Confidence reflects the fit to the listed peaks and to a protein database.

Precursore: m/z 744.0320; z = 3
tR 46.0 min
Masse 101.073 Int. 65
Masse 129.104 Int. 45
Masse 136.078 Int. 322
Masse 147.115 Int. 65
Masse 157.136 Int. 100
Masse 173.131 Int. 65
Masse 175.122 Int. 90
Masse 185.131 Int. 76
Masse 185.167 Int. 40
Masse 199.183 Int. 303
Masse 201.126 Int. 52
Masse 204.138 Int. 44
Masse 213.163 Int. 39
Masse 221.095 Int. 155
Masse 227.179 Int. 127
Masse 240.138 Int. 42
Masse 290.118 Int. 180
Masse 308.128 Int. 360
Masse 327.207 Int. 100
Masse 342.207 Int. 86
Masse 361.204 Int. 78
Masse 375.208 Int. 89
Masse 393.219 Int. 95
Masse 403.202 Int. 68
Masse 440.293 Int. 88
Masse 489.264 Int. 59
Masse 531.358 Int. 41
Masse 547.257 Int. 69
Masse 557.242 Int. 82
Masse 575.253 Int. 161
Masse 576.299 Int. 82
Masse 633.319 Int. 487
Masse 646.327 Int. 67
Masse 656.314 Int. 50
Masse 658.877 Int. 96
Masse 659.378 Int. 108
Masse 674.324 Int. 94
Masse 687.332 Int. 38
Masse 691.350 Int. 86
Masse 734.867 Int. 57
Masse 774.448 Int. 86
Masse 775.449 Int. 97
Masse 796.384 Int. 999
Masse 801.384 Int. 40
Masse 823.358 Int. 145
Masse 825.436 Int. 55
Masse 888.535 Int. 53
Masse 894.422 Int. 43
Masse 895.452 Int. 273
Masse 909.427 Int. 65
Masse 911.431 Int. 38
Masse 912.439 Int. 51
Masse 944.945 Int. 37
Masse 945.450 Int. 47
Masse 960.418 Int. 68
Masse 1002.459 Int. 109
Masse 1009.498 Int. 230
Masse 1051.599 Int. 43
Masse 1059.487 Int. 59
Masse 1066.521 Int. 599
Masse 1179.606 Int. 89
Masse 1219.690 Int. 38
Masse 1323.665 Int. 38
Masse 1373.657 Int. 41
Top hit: ILDASEDLSVQVHPDDEYGK
How sure: 99%
Not ruled out: none found
PTMs: none; Error: +13.6 ppm; Source protein: Mannose-6-phosphate isomerase (manA, A0A1D2LZA3); Protein positions: 85-104; Protein's organism: Brochothrix thermosphacta; Order not fixed by the main ion series: S5-E6, D7-L8, S9-Q11, P14-Y18
Fragment assignments:
immonium Y	136.08
a2	199.18
y7	823.36
b2	227.18
y18++	1002.46
VQV internal	327.21
b3	342.21
y8	960.42
y1	147.12
immonium Q	101.07
y16++	909.43
y9	1059.49
y13-H2O++	734.87
y17++ isotope	945.45
y1-H2O	129.10
y2	204.14
y12	1373.66
y14++	801.38
y12++	687.33
y17++	944.95

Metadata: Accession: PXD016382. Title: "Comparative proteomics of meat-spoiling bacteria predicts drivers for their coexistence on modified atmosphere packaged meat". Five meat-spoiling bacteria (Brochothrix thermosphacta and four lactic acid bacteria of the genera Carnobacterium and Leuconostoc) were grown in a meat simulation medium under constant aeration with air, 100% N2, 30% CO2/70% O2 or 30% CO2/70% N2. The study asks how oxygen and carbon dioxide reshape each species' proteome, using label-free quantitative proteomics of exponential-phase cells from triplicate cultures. Recorded for this sample: material: bacterial cells; medium: meat simulation medium; time: exponential growth phase. Proteolysis was carried out with trypsin. Fragmentation by HCD; spectra measured on Q Exactive HF-X.